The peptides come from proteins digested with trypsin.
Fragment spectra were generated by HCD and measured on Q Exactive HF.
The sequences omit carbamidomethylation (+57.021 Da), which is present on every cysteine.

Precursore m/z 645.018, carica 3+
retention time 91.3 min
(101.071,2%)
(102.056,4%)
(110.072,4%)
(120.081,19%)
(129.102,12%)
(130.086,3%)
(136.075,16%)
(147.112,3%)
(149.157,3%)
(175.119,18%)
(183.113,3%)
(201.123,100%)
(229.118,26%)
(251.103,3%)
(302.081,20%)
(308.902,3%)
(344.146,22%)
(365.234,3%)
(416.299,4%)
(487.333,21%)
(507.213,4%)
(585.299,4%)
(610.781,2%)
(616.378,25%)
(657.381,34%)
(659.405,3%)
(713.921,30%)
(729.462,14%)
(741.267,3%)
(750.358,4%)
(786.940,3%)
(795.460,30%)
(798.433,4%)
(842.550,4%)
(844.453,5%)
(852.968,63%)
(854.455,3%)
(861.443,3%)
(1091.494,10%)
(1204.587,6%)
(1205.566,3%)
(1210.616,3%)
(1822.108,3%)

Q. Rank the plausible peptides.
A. DLDYIGREELLEALKR - very high, 99%

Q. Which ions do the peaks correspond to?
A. 102.056 (E immonium), 136.075 (Y immonium), 175.119 (y1), 201.123 (a2), 229.118 (b2), 344.146 (b3), 365.234 (y6(2+)), 416.299 (y3), 487.333 (y4), 507.213 (b4), 616.378 (y5), 657.381 (y11(2+)), 713.921 (y12(2+)), 729.462 (y6), 786.940 (y13-17(2+)), 795.460 (y13(2+)), 842.550 (y7), 844.453 (y14-17(2+)), 852.968 (y14(2+)), 1091.494 (b9), 1204.587 (b10)

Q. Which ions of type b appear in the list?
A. b2, b3, b4, b9 and b10.